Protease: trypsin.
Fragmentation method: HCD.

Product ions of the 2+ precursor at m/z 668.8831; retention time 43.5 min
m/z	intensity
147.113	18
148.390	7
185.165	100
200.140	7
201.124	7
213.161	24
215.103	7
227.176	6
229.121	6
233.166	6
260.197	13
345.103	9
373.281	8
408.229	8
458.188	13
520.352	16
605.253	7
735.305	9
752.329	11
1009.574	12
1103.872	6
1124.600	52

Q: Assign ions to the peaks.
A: {"147.113": "y(1)", "260.197": "y(2)", "373.281": "y(3)", "520.352": "y(4)", "1009.574": "y(8)", "1124.600": "y(9)", "213.161": "b(2)", "185.165": "a(2)", "215.103": "int(VD)", "227.176": "int(IL)", "345.103": "int(DDN)", "408.229": "int(IFF)", "458.188": "int(DDNI)"}

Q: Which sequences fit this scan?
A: LVDDNIFFILK
Reliability: secure, 99%

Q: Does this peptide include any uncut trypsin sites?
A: None were missed.

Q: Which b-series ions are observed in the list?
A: b2.

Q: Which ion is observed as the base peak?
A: mz=185.165; ion=a(2); description=the first 2 residues (LV), charge 1+, minus CO